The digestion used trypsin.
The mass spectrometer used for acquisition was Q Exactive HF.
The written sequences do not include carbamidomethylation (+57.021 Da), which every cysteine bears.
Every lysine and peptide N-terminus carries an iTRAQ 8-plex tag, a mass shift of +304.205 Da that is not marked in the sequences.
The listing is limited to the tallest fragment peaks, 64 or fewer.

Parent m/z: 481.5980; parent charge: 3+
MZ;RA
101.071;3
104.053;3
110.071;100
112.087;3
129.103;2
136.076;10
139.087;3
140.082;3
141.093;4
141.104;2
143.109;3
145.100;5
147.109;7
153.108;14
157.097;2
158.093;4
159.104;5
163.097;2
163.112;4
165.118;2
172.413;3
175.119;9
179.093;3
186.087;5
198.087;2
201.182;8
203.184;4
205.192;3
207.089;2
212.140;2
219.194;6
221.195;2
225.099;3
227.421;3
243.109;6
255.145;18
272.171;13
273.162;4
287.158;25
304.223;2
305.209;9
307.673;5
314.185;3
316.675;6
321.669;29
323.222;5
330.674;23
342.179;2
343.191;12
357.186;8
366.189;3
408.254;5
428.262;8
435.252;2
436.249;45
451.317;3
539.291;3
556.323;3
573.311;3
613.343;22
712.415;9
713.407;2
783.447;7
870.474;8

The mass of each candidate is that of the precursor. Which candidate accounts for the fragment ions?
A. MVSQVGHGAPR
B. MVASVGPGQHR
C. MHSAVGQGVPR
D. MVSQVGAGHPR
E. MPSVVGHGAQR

MHSAVGQGVPR, listed as C. Matched b and y fragment ions: 3 for A, 2 for B, 13 for C, 3 for D and 2 for E.

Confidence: 99%
Marked peaks: 175.119 (y1), 272.171 (y2), 428.262 (y4), 556.323 (y5), 613.343 (y6), 712.415 (y7), 783.447 (y8), 870.474 (y9), 436.249 (b1), 573.311 (b2), 287.158 (b2(2+)), 330.674 (b3(2+)), 366.189 (b4(2+)), 158.093 (y1-NH3), 255.145 (y2-NH3), 539.291 (y5-NH3), 321.669 (b3-H2O(2+)), 357.186 (b4-H2O(2+)), 408.254 (a1), 129.103 (int. VG-CO), 157.097 (int. VG), 186.087 (int. GQ), 207.089 (int. HS-H2O), 225.099 (int. HS), 243.109 (int. GQG), 342.179 (int. VGQG), 101.071 (imm. Q), 104.053 (imm. M), 110.071 (imm. H), 112.087 (imm. R-NH3), 305.209 (whole tag)